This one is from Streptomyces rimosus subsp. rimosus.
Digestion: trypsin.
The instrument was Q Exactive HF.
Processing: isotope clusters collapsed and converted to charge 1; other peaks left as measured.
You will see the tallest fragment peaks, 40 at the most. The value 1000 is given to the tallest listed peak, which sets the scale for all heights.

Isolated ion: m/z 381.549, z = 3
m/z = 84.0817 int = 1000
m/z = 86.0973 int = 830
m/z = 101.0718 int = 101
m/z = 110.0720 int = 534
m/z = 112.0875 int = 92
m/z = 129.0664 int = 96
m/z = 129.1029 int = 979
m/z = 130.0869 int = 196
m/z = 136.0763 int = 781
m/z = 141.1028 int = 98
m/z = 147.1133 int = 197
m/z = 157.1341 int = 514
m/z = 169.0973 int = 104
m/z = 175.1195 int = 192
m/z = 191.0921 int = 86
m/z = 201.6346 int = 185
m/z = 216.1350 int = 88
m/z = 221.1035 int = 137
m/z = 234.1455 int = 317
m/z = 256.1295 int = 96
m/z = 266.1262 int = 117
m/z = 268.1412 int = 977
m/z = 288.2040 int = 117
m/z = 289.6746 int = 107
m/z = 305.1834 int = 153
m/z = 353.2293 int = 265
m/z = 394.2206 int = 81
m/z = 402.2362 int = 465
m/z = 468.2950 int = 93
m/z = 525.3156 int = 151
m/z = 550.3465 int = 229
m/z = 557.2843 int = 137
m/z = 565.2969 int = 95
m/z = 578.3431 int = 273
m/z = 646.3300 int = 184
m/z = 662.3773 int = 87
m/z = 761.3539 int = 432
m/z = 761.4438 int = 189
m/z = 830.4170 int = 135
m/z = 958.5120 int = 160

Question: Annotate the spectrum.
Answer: 147.1133 y1+, 234.1455 y2+, 305.1834 y3+, 402.2362 y4+, 565.2969 y5+, 830.4170 y8+, 958.5120 y9+, 578.3431 b6+, 289.6746 b6++, 129.1029 y1-H2O+, 130.0869 y1-NH3+, 216.1350 y2-H2O+, 157.1341 a2+, 550.3465 a6+, 101.0718 int GA-CO, 129.0664 int GA, 141.1028 int PA-CO, 169.0973 int PA, 256.1295 int PAS, 266.1262 int GAH, 394.2206 int KGAH, 84.0817 imm(K-NH3), 86.0973 imm(L/I), 110.0720 imm(H), 136.0763 imm(Y)

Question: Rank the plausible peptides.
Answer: ALKGAHYPASK (99%)

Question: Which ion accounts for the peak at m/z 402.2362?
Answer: That peak, m/z 402.2362, is y4+: the last 4 residues (PASK), charge 1+.

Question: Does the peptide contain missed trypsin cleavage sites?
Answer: 1 (after K3).

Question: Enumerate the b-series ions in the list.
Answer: b6.

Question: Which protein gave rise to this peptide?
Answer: DUF2795 domain-containing protein (SRIMR7_08380, A0ABY3YW40), residues 12 to 22.